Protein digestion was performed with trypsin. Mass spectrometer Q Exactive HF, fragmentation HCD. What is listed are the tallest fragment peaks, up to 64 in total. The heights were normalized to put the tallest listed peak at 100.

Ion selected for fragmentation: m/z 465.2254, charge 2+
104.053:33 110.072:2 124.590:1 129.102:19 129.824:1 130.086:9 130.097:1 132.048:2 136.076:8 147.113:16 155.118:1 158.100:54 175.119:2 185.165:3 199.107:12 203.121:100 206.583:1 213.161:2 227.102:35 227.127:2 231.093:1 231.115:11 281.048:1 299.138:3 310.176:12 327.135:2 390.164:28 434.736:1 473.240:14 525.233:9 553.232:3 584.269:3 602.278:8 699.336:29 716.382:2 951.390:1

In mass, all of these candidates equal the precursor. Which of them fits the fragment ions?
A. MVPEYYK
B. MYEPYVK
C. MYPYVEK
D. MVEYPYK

A.

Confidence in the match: firm, 99%
Fragment assignments: 104.053 imm M, 129.102 y1-H2O, 130.086 y1-NH3, 136.076 imm Y, 147.113 y1, 199.107 PE-CO internal, 203.121 a2, 227.102 PE internal, 231.115 b2, 299.138 YY-CO internal, 310.176 y2, 327.135 YY internal, 390.164 PEY internal, 473.240 y3, 553.232 PEYY internal, 584.269 y4-H2O, 602.278 y4, 699.336 y5